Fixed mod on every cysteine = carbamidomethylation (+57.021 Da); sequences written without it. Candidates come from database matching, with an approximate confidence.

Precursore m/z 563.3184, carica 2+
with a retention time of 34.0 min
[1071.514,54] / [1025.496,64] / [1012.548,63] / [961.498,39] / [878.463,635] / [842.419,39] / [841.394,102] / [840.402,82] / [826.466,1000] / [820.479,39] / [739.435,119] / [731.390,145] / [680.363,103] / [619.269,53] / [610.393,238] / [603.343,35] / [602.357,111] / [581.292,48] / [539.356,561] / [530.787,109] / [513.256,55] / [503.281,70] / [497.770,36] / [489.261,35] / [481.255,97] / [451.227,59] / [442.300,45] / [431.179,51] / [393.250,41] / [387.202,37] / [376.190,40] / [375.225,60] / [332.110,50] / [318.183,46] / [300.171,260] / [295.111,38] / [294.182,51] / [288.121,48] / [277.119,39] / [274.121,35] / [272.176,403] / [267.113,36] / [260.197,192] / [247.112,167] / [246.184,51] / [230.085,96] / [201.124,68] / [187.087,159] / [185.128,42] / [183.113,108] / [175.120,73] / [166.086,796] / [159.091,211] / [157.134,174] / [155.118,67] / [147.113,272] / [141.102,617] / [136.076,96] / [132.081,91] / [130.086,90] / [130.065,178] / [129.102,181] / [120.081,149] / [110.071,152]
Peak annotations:
y1: 147.113
y2: 246.184
y4: 442.300
y5: 539.356
y6: 610.393
y7: 739.435
y8: 826.466
y9: 1012.548
b2: 300.171
b3: 387.202
y1-H2O: 129.102
y1-NH3: 130.086
y9-H2O^2: 497.770
a2: 272.176
int(SEA): 288.121
int(PPV): 294.182
int(PPVV): 393.250
immonium W: 159.091
Proposed peptide: LWSEAPPVVK
ID confidence: almost certain
Runners-up: none
Molecular formula: C54H84N12O14
Precursor mass error: -0.7 ppm
Intensity explained: 40%
Bonds covered: 8 of 9
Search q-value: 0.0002
Probably co-isolated: VM(+15.99)FEVQDLK (2+, m/z 562.78): b2 247.112, y2 260.197, y3 375.225, y4 503.281, y6 731.390, y7 878.463, y8 1025.496

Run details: The specimen is from Scophthalmus maximus. Sample conditions: material: liver lipid droplets; time: 48 hours post-injection; treatment: PBS injection (control). The protein sample was treated with trypsin for digestion. The spectra come from Q Exactive HF, and fragmentation was by HCD.